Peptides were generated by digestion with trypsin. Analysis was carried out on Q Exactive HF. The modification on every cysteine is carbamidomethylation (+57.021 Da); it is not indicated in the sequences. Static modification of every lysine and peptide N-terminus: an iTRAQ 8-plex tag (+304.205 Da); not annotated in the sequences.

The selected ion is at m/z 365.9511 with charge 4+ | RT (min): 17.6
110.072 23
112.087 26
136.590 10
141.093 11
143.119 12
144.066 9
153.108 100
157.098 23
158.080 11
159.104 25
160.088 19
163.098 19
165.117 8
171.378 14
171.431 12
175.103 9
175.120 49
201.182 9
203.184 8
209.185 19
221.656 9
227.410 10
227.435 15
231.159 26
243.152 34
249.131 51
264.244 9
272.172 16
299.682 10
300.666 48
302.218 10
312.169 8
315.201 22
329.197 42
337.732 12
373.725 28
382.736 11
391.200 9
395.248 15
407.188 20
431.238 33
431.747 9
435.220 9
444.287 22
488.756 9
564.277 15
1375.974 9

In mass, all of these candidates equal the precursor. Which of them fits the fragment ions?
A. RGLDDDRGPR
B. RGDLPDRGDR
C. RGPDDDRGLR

A, RGLDDDRGPR.

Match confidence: high
What each peak is: 112.087 is immonium R-NH3; 136.590 is y2++; 175.120 is y1; 231.159 is b1++; 243.152 is y4++; 272.172 is y2; 300.666 is y5++; 312.169 is y3-NH3; 329.197 is y3; 373.725 is b4++; 431.238 is b5++; 488.756 is b6++